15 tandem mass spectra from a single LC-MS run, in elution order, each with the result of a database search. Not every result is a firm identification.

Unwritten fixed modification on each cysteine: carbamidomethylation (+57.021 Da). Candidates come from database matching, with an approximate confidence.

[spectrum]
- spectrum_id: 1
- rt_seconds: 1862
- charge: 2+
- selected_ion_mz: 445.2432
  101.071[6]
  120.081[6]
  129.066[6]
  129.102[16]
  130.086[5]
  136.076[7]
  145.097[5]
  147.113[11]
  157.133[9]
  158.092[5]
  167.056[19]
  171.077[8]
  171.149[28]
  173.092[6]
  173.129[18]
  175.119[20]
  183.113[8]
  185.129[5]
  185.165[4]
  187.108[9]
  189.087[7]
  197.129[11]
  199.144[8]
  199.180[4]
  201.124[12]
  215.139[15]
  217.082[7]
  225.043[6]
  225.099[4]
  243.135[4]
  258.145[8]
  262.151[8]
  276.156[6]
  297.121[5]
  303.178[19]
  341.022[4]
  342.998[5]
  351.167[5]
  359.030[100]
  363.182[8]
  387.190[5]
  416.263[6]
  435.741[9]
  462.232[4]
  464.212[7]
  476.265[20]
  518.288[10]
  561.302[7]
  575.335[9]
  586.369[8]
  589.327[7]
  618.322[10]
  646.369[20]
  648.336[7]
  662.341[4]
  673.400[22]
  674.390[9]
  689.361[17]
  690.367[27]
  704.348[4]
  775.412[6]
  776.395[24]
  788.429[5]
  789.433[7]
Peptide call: QNAVIMGR via the M+1 peak 90%
Modifications: none | Chemical formula: C36H65N13O11S
Marked peaks:
101.071: a1+
158.092: y1-NH3+
175.119: y1+
225.099: b2-H2O+
297.121: b3-NH3+
363.182: y3+
435.741: precursor-H2O++
476.265: y4+
575.335: y5+
646.369: y6+

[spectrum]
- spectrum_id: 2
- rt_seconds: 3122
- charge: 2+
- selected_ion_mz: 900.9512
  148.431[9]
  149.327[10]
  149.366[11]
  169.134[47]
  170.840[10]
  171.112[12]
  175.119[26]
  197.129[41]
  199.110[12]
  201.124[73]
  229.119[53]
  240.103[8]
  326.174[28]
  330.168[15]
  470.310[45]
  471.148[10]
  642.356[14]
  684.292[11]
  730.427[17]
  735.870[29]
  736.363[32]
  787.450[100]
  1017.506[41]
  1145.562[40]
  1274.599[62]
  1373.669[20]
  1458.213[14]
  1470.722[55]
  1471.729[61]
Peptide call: DITPVEQDDGPYPVVR via the M+1 peak 99%
Modifications: none | Chemical formula: C79H122N20O28
Marked peaks:
169.134: int(PV-CO)
171.112: int(TP-CO)
175.119: y1+
197.129: int(PV)
199.110: int(TP)
201.124: a2+
229.119: b2+
326.174: int(PVE)
330.168: b3+
470.310: y4+
730.427: y6+
735.870: y13++
787.450: y7+
1017.506: y9+
1145.562: y10+
1274.599: y11+
1373.669: y12+
1470.722: y13+
1471.729: y13+ 13C

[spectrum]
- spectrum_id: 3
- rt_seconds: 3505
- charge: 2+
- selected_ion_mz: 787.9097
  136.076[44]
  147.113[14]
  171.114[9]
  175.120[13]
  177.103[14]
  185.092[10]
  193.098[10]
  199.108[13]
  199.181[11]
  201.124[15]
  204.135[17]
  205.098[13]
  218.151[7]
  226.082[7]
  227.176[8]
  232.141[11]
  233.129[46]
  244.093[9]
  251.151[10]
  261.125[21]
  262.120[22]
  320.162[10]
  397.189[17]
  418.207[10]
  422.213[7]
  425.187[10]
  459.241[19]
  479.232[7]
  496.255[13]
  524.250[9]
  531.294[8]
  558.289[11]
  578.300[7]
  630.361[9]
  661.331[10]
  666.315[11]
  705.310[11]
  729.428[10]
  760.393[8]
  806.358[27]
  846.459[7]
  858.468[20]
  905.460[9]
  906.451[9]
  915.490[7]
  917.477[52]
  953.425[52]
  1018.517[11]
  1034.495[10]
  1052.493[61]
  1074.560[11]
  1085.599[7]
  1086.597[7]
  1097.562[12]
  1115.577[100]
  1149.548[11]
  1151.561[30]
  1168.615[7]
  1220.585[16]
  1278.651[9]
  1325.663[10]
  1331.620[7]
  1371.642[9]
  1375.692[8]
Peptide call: ENVM[+15.9949]NLEVVLADGR 90%
Modifications: oxidation on M4 | Chemical formula: C65H111N19O24S
Marked peaks:
175.120: y1+
226.082: b2-H2O+
232.141: y2+
244.093: b2+
418.207: y4+
531.294: y5+
630.361: y6+
729.428: y7+
858.468: y8+
1085.599: y10+
1086.597: y10+ 13C
1325.663: b12-H2O+

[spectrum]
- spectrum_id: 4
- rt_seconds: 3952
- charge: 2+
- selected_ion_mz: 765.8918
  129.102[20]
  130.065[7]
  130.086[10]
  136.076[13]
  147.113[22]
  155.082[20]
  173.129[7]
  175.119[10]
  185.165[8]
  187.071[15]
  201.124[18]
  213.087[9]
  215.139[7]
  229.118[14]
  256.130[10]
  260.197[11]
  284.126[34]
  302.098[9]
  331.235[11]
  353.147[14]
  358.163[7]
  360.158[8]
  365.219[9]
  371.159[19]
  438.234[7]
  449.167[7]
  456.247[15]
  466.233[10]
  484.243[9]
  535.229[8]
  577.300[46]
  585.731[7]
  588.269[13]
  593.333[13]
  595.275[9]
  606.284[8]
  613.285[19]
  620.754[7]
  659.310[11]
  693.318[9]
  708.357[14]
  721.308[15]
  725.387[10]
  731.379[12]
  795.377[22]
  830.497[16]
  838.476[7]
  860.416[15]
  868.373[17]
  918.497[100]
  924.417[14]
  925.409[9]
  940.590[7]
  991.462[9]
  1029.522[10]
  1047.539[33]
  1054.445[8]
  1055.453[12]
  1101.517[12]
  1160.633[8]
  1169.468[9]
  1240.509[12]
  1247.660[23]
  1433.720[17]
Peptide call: PGESLEPLDFDALK 99%
Modifications: none | Chemical formula: C69H107N15O24
Marked peaks:
129.102: y1-H2O+
130.086: y1-NH3+
147.113: y1+
155.082: b2+
173.129: int(SL-CO)
187.071: int(GE)
201.124: int(SL)
229.118: int(LD)
256.130: a3+
260.197: y2+
284.126: b3+
331.235: y3+
353.147: b4-H2O+
371.159: b4+
449.167: int(DFDA)
456.247: a5+
466.233: b5-H2O+
484.243: b5+
588.269: int(PLDFD)
593.333: y5+
595.275: b6-H2O+
613.285: b6+
659.310: int(PLDFDA)
708.357: y6+
918.497: y8+
1029.522: y9-H2O+
1047.539: y9+
1160.633: y10+
1247.660: y11+
1433.720: y13+

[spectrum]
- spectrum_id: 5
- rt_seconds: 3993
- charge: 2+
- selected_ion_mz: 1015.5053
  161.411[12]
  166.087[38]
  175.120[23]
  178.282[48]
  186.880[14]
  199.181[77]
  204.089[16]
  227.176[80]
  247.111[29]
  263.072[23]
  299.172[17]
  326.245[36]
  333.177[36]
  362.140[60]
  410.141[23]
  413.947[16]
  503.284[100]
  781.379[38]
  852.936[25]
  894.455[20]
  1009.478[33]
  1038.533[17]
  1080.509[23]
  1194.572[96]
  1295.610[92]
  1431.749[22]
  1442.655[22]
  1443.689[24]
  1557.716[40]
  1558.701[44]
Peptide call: IIVM[+15.9949]DFTGGAEIYDGLGDK 90%
Modifications: oxidation on M4 | Chemical formula: C90H140N20O31S
Marked peaks:
199.181: a2+
227.176: b2+
247.111: int(VM[+15.9949])
263.072: int(M[+15.9949]D)
326.245: b3+
362.140: int(VM[+15.9949]D)
410.141: int(M[+15.9949]DF)
1009.478: y9+
1080.509: y10+
1194.572: y12+
1295.610: y13+
1442.655: y14+
1557.716: y15+

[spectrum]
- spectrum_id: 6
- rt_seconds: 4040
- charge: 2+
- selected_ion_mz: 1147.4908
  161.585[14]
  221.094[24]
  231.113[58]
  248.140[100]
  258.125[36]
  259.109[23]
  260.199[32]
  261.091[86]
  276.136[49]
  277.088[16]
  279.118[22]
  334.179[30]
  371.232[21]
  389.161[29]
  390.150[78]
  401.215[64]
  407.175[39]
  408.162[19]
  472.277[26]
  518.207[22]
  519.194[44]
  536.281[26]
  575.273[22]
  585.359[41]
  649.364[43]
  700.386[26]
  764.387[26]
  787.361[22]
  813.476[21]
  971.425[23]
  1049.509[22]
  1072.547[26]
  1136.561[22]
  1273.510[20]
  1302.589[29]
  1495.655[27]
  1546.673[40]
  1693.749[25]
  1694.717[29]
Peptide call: QFMEFDEDN[+0.9840]SGDIDIM[+15.9949]ELK via the M+1 peak 85% or QFMEFDEDNSGDIDIM[+15.9949]ELK via the M+2 peak 5%
Deamidation and a 13C precursor both add about 1 Da.
Modifications: deamidation on N9 and oxidation on M16 | Chemical formula: C97H145N21O39S2
Marked peaks for the first candidate:
248.140: a2+
258.125: b2-H2O+
259.109: b2-NH3+
260.199: y2+
261.091: int(ME)
276.136: b2+
277.088: int(M[+15.9949]E)
279.118: int(FM)
371.232: y3-H2O+
389.161: b3-H2O+
390.150: b3-NH3+
407.175: b3+
408.162: int(FME)
472.277: y4-CH4SO+
518.207: b4-H2O+
519.194: b4-NH3+
536.281: y4+
649.364: y5+
764.387: y6+
813.476: y7-CH4SO+
1049.509: y9+
1136.561: y10+
1495.655: y13+
1693.749: y15-CH4SO+

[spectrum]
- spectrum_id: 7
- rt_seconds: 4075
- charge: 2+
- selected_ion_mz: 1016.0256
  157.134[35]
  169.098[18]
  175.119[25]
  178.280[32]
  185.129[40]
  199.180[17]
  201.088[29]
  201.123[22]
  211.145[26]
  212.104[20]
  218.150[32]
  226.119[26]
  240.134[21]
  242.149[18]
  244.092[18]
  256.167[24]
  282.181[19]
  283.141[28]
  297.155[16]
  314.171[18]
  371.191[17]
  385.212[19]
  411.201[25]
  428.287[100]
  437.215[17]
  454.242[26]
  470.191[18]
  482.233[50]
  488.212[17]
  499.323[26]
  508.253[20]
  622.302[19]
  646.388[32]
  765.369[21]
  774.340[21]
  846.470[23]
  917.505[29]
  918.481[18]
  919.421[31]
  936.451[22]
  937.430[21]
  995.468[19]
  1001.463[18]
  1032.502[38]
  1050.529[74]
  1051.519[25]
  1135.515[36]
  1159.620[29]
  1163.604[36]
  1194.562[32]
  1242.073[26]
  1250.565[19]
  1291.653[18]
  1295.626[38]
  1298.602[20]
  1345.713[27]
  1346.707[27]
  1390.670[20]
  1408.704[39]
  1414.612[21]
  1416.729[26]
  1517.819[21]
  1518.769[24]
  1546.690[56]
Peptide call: ALAEQTADAELAAEFAPIAK via the M+1 peak 55% or ALAEQ[+0.9840]TADAELAAEFAPIAK 40%
Deamidation and a 13C precursor both add about 1 Da.
Marked peaks for the first candidate:
157.134: a2+
185.129: b2+
201.123: y2-NH3+
218.150: y2+
256.167: b3+
282.181: int(API)
314.171: int(LAE)
385.212: b4+
428.287: y4+
499.323: y5+
646.388: y6+
846.470: y8+
917.505: y9+
1159.620: y11+
1345.713: y13+
1346.707: y13+ 13C
1416.729: y14+

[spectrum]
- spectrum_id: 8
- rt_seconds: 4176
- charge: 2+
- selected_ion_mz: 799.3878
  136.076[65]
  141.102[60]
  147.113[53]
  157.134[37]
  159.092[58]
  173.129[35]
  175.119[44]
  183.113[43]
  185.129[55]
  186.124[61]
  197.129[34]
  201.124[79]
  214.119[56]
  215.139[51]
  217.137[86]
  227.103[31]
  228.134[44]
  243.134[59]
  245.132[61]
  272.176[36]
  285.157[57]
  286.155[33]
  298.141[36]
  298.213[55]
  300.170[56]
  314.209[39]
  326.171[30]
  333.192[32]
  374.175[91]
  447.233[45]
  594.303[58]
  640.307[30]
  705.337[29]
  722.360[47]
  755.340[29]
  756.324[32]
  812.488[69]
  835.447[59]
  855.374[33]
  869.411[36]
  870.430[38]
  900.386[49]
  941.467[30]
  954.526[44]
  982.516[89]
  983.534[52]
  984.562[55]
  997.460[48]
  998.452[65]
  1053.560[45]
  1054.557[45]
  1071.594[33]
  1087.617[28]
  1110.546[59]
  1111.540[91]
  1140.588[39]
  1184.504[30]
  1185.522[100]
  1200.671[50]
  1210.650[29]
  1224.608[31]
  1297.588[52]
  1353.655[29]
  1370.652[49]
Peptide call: LNDN[+0.9840]SAFLQFNWK 95%
Modifications: deamidation on N4 | Chemical formula: C74H104N18O22
Marked peaks:
147.113: y1+
159.092: W immonium
228.134: b2+
333.192: y2+
447.233: y3+
594.303: y4+
705.337: y5-NH3+
722.360: y5+
835.447: y6+
982.516: y7+
1053.560: y8+
1054.557: y8+ 13C
1140.588: y9+
1370.652: y11+

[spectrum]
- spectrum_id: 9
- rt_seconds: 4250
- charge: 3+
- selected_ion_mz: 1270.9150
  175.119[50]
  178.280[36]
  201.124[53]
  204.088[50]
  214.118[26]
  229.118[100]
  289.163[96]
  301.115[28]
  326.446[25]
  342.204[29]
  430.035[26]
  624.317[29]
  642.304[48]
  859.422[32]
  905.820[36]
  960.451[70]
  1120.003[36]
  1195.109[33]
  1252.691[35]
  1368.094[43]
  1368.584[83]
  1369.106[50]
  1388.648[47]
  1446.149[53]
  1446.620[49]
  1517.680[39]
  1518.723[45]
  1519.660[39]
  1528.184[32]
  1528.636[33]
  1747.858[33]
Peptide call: VEIQDGLYGVGFYEGEFTTADEGENKTNNNLDNR via the M+2 peak 85%
Modifications: none | Chemical formula: C163H242N44O62
Marked peaks:
175.119: y1+
201.124: a2+
214.118: int(GVG)
229.118: b2+
289.163: y2+
301.115: int(QDG)
342.204: b3+
642.304: b6+
960.451: y8+
1120.003: y20++
1368.094: y24++
1368.584: y24++ 13C
1388.648: y12+
1446.149: y26++
1517.680: y13+

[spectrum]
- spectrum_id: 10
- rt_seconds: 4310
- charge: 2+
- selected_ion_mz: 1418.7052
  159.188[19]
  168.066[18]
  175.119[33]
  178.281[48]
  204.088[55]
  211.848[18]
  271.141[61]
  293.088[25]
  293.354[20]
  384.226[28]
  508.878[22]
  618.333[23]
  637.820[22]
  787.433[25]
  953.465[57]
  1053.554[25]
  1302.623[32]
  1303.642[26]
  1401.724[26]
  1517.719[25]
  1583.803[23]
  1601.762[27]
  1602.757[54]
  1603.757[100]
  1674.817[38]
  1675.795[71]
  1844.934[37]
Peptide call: AAQILSDEYGIASDVYSVTSFNEVTR via the M+1 peak 90%
Modifications: none | Chemical formula: C124H191N31O45
Marked peaks:
175.119: y1+
271.141: b3+
384.226: b4+
953.465: y8+
1302.623: y11+
1401.724: y12+
1603.757: y14+
1674.817: y15+
1844.934: y17+

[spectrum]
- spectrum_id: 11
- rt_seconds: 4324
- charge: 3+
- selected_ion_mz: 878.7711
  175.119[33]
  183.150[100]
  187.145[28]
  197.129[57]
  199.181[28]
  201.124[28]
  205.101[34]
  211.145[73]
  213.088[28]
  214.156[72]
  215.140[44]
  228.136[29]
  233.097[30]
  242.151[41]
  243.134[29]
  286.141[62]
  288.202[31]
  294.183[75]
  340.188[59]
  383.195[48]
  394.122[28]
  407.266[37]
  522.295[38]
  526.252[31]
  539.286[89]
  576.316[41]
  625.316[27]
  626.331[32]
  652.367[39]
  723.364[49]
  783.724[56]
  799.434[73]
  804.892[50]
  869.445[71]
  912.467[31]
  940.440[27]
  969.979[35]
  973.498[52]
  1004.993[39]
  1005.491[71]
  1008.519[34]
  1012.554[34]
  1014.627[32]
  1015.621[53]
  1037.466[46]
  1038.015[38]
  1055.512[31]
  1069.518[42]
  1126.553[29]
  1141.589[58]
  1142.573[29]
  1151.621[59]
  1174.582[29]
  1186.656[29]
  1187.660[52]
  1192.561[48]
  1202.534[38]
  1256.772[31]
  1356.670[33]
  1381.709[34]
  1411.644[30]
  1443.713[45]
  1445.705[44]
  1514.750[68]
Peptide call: IGDPLEADTLYGPVHSEMAVDIYK via the M+1 peak 90%
Modifications: none | Chemical formula: C118H181N27O39S
Marked peaks:
286.141: b3+
383.195: b4+
625.316: b6+
723.364: y13++
804.892: y14++
1004.993: y18++
1005.491: y18++ 13C
1055.512: y9+
1069.518: y19++
1174.582: y21++
1192.561: y10+
1445.705: y13+

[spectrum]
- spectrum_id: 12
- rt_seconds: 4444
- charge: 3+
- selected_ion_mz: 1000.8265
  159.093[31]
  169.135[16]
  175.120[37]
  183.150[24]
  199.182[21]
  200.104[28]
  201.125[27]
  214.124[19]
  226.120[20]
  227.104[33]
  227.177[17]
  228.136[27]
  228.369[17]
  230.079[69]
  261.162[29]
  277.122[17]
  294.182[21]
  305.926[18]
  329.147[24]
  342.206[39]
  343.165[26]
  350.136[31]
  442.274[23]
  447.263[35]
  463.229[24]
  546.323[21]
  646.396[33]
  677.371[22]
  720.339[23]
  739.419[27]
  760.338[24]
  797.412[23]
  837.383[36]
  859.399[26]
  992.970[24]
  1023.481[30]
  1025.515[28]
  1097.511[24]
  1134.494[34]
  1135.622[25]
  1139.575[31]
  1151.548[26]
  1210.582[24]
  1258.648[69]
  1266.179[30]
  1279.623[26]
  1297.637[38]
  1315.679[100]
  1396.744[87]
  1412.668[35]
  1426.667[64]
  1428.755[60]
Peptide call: DNVAGVQLPIFETYADGANSYELTGLSR 85%
Modifications: none | Chemical formula: C132H202N34O46
Marked peaks:
175.120: y1+
230.079: b2+
329.147: b3+
646.396: y6+
797.412: b8+
859.399: y16++
1025.515: y9+
1139.575: y10+
1210.582: y11+

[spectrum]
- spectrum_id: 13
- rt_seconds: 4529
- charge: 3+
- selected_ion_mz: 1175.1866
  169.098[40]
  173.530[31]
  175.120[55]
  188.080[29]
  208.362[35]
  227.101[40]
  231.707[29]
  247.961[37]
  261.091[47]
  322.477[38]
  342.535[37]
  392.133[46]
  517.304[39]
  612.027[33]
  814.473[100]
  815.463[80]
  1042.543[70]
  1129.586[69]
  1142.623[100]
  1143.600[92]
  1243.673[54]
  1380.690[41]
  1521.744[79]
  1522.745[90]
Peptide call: EMMIESAVEQDDELMMAYM[+15.9949]EGEEPSIEQIK via the M+2 peak 25% or EMMIESAVEQDDELMM[+15.9949]AYMEGEEPSIEQIK via the M+2 peak 20% or EMMIESAVEQDDELM[+15.9949]MAYMEGEEPSIEQIK via the M+2 peak 15%
The fragments leave the site open.
Marked peaks for the first candidate:
261.091: b2+
392.133: b3+
517.304: y4+
814.473: y7+
1129.586: y10+

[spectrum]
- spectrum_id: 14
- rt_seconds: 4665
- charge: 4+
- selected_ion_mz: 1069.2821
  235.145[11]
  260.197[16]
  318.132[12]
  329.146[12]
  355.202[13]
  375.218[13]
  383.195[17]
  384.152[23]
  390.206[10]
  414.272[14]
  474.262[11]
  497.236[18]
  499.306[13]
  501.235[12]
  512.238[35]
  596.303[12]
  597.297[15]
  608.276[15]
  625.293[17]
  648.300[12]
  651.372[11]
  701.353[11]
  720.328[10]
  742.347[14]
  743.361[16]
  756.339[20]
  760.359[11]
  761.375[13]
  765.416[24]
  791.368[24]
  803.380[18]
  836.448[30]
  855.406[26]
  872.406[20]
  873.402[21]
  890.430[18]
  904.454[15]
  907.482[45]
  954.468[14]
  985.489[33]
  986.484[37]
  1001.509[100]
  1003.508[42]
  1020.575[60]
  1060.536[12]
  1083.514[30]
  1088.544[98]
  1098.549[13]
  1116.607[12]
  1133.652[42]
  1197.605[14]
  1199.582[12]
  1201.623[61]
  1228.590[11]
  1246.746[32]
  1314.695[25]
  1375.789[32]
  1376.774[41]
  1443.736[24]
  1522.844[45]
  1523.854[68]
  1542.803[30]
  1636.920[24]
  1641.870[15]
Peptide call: TTDVTGDISLPEGVEMVMPGDNIQMVVELISPIAMDEGLR via the M+2 peak 60% or TTDVTGDISLPEGVEMVMPGDN[+0.9840]IQMVVELISPIAMDEGLR via the M+1 peak 20%
Deamidation and a 13C precursor both add about 1 Da.
Marked peaks for the first candidate:
318.132: b3+
384.152: int(PGDN)
474.262: y4+
497.236: int(PGDNI)
625.293: int(PGDNIQ)
720.328: y6+
791.368: y7+
803.380: b8+
872.406: b9-H2O+
873.402: b9-H2O+ 13C
904.454: y8+
985.489: b10-H2O+
986.484: b10-H2O+ 13C
1001.509: y9+
1003.508: b10+
1088.544: y10+
1201.623: y11+
1314.695: y12+
1443.736: y13+
1542.803: y14+
1641.870: y15+

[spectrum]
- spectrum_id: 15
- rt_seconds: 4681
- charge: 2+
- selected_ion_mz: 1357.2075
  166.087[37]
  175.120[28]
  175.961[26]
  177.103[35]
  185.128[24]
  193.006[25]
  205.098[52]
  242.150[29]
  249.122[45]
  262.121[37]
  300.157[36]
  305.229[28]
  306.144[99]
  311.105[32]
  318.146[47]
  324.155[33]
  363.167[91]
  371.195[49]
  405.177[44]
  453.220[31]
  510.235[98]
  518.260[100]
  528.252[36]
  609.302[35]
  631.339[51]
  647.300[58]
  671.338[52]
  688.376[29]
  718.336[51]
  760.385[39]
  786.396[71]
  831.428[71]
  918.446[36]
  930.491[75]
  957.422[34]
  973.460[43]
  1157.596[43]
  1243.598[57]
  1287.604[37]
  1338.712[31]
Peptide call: ALDAFIEAVSGTLQSGDQVALVGFGTF 90%
Modifications: none | Chemical formula: C123H189N29O40
Marked peaks:
166.087: y1+
177.103: int(GF-CO)
185.128: b2+
205.098: int(GF)
242.150: int(LQ)
249.122: y2-H2O+
300.157: b3+
306.144: y3-H2O+
324.155: y3+
363.167: int(GFGT)
371.195: b4+
453.220: y4-H2O+
510.235: y5-H2O+
518.260: b5+
528.252: y5+
609.302: y6-H2O+
631.339: b6+
760.385: b7+
831.428: b8+
930.491: b9+
1157.596: b12-H2O+

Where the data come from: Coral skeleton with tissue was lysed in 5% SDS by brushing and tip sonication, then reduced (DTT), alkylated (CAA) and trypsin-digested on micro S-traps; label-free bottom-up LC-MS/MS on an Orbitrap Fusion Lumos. Sample conditions: organism: Diploria labyrinthiformis; material: coral nubbin (tissue with skeleton). Digestion of the proteins employed trypsin. For these measurements the instrument was Orbitrap Fusion Lumos.